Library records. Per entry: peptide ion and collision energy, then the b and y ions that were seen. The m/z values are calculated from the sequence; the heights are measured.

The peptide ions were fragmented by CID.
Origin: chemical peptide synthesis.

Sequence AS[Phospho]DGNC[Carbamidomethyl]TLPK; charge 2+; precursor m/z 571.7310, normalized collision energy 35
239.043 : 0.04 <b2>
244.166 : 1.00 <y2>
354.070 : 0.04 <b3>
357.250 : 0.19 <y3>
366.689 : 0.02 <y6++>
395.200 : 0.03 <y7++>
411.091 : 0.07 <b4>
452.713 : 0.05 <y8++>
458.297 : 0.15 <y4>
525.134 : 0.24 <b5>
536.212 : 0.07 <y9++>
618.328 : 0.13 <y5>
685.165 : 0.03 <b6>
732.371 : 0.08 <y6>
786.212 : 0.02 <b7>
789.392 : 0.09 <y7>
899.296 : 0.11 <b8>
904.419 : 0.11 <y8>
996.349 : 0.03 <b9>

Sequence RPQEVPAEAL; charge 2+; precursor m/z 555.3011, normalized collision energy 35
203.139 : 0.07 <y2>
332.182 : 0.01 <y3>
454.235 : 0.24 <b8++>
489.754 : 1.00 <b9++>
500.271 : 0.26 <y5>
511.262 : 0.02 <b4>
610.331 : 0.33 <b5>
778.421 : 0.05 <b7>
907.463 : 0.23 <b8>
978.500 : 0.08 <b9>

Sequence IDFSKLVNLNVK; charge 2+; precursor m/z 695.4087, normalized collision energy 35
229.118 : 0.03 <b2>
246.181 : 0.08 <y2>
343.713 : 0.02 <y6++>
360.224 : 0.39 <y3>
376.187 : 0.04 <b3>
400.255 : 0.01 <y7++>
459.258 : 0.06 <b8++>
463.219 : 0.05 <b4>
464.303 : 0.10 <y8++>
473.308 : 0.61 <y4>
507.819 : 0.13 <y9++>
515.800 : 0.02 <b9++>
572.822 : 0.48 <b10++>
581.353 : 0.75 <y10++>
587.351 : 0.45 <y5>
591.314 : 0.04 <b5>
622.356 : 0.05 <b11++>
638.867 : 0.52 <y11++>
686.420 : 1.00 <y6>
704.398 : 0.02 <b6>
799.504 : 0.48 <y7>
803.466 : 0.06 <b7>
917.509 : 0.35 <b8>
927.599 : 0.16 <y8>
1014.631 : 0.23 <y9>
1030.593 : 0.29 <b9>
1144.636 : 0.10 <b10>
1161.699 : 0.06 <y10>
1243.704 : 0.16 <b11>
1276.726 : 0.02 <y11>

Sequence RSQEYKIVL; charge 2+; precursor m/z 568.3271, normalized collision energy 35
231.170 : 0.10 <y2>
344.254 : 0.02 <y3>
372.199 : 0.03 <b3>
396.704 : 0.04 <b6++>
446.761 : 0.25 <y7++>
453.246 : 0.69 <b7++>
472.349 : 0.03 <y4>
501.242 : 0.19 <b4>
502.780 : 1.00 <b8++>
635.413 : 0.06 <y5>
664.305 : 0.42 <b5>
792.400 : 0.59 <b6>
892.514 : 0.02 <y7>
905.484 : 0.29 <b7>